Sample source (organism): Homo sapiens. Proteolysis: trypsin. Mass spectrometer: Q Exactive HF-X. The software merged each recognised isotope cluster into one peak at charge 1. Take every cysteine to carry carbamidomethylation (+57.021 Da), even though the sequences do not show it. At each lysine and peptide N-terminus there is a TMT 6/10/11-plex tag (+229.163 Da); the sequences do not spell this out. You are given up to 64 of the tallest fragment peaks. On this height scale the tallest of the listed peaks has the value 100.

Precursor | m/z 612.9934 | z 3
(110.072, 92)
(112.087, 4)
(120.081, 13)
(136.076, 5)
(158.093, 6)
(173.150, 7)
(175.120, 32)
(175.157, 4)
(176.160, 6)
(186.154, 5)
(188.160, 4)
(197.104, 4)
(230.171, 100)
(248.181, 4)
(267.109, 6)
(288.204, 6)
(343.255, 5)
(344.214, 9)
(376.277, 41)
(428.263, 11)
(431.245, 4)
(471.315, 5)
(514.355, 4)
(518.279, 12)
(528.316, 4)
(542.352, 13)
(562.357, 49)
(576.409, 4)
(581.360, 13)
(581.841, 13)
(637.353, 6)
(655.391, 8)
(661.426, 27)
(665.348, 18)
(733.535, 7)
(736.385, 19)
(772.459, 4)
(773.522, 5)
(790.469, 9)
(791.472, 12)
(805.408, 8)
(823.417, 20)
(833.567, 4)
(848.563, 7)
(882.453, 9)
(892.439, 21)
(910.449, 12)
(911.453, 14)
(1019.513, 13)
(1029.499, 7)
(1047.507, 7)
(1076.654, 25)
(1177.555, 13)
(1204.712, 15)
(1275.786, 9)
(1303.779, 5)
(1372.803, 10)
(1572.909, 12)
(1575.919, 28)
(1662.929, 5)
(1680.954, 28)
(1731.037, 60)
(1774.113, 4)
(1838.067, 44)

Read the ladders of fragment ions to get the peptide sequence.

The uncharged mass of the precursor at m/z 612.9934 (3+) is 1835.958 Da.

Start at 19.018 (water plus a proton) and follow the y series from the C-terminus:
y1 376.277: +357.259 = K(+229.16)
y2 562.357: +186.080 = W
y3 661.426: +99.069 = V
y4 790.469: +129.043 = E
Step from the final y ion to the whole peptide (MH+): 1046.50 = an open gap

The b-ion series, read from the N-terminus, with a start of 1.007 (one proton):
b1 344.214: +343.207 = N with the terminal +229.16
b2 431.245: +87.031 = S
b3 518.279: +87.034 = S
b4 665.348: +147.069 = F
b5 736.385: +71.037 = A
b6 823.417: +87.032 = S
b7 910.449: +87.032 = S
b8 1047.507: +137.058 = H

Peptide match NSSFASSHEVWK; calc. mass 1835.957 Da.

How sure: 99%
Fragment ions:
110.07: immonium H
120.08: immonium F
230.17: intact tag
344.21: b1
376.28: y1
431.25: b2
518.28: b3
562.36: y2
637.35: a4
661.43: y3
665.35: b4
736.39: b5
772.46: y4-H2O
790.47: y4
805.41: b6-H2O
823.42: b6
882.45: a7
892.44: b7-H2O
910.45: b7
1019.51: a8
1029.50: b8-H2O
1047.51: b8